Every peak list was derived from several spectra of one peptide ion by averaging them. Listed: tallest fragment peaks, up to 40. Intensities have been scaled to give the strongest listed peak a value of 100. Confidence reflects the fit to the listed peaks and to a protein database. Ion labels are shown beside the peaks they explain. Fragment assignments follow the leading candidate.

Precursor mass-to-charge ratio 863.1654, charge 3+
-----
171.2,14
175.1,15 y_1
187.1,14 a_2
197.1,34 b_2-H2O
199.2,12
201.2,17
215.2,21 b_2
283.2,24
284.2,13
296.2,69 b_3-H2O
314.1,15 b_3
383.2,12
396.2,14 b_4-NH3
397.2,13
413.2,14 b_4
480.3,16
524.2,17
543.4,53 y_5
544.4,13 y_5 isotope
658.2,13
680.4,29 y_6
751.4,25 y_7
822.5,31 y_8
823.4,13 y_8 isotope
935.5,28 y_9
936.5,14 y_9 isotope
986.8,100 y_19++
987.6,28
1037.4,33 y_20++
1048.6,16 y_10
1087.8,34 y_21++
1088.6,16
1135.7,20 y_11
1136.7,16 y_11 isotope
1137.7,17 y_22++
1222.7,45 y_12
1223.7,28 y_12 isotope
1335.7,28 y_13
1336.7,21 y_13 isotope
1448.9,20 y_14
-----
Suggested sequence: LTVVTTPAN(deam)LQLLSSLLAAHPTAVR - about even; alternatively LTVVTTPANLQ(deam)LLSSLLAAHPTAVR - about even

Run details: Sample species: Zea mays. Fragmentation type: HCD. Fragment tolerance: 0.5 m/z.